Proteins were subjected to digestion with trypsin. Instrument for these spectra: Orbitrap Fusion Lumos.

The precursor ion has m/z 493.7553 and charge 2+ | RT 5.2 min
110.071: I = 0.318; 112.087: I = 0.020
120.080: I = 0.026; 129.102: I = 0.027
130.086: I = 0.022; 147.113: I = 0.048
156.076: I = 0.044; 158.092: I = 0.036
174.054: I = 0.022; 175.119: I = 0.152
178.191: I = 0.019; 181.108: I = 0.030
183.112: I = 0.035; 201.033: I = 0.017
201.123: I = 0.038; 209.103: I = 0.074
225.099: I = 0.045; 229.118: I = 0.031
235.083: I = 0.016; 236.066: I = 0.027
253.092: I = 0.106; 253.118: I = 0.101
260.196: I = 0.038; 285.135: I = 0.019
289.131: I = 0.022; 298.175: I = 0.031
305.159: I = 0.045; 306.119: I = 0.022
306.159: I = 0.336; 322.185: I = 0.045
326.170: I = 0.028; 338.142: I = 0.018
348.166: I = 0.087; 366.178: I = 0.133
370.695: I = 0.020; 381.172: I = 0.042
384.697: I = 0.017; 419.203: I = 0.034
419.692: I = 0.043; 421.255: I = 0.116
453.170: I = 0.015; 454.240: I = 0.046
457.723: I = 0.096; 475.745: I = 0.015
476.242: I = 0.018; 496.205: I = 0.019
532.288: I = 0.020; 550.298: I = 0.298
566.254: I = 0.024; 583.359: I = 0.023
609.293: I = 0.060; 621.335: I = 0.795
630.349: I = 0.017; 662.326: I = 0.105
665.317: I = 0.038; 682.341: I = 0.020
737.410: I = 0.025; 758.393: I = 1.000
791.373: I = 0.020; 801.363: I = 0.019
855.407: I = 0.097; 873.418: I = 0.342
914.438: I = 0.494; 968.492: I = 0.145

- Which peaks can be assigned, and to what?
  y1 +R 175.119, y2 +F 322.185, y3 +V 421.255, y4 +E 550.298, y5 +A 621.335, y6 +H 758.393, y7 +D 873.418, b2 +LD 229.118, b3 +H 366.178, b5 +AE 566.254, y1-NH3 158.092, y2-NH3 305.159, y4-H2O 532.288, y6-H2O^2 370.695, y7-H2O 855.407, b3-H2O 348.166, b4-H2O 419.203, a2 201.123, int. HA-CO 181.108, int. HA 209.103, int. DH-CO 225.099, int. DH 253.092, int. DHAE 453.170, immonium H 110.071, immonium R-NH3 112.087, immonium F 120.080

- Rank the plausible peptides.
  LDHAEVFR
Confidence in the match: confident

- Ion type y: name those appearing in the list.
  y1, y2, y3, y4, y5, y6 and y7.

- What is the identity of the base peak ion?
  Peak at m/z 758.393, assigned y6: the last 6 residues (HAEVFR), charge 1+.

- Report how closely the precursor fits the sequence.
  m/z (calc) = 493.7563; error = -2.1 ppm.